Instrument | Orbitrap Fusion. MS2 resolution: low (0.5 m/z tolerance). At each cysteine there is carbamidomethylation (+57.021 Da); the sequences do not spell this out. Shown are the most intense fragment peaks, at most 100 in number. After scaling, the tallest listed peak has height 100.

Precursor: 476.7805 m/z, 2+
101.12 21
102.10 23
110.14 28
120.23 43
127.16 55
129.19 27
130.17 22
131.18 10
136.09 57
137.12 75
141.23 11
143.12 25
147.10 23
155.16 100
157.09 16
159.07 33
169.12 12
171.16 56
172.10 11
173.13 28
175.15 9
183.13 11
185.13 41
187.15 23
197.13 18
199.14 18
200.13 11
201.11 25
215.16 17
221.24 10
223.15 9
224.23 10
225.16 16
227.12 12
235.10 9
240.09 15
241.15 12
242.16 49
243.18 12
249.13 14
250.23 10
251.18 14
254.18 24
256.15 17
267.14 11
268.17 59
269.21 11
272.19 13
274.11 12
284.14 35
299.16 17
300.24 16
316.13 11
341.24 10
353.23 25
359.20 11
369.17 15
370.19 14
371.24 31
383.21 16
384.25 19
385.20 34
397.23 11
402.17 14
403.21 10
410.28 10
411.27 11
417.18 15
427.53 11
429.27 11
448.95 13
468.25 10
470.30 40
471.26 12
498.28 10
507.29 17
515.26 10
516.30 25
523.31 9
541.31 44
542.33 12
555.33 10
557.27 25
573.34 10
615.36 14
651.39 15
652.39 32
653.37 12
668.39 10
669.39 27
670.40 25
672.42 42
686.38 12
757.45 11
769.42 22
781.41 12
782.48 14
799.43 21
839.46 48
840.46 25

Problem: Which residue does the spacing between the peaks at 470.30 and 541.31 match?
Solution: The gap comes to 71.01. The residue that fits is alanine (A), residue mass 71.04.

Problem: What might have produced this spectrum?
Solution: LGLQASDIK[Label:13C(6)15N(2)] (high)

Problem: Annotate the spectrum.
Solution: 137.12 (y1-18), 143.12 (a2), 155.16 (y1), 171.16 (b2), 251.18 (y2-17), 256.15 (a3), 268.17 (y2), 284.14 (b3), 383.21 (y3), 470.30 (y4), 471.26 (y4 M+1), 523.31 (y5-18), 541.31 (y5), 542.33 (y5 M+1), 651.39 (y6-18), 669.39 (y6), 781.41 (b8-17), 782.48 (y7), 839.46 (y8), 840.46 (y8 M+1)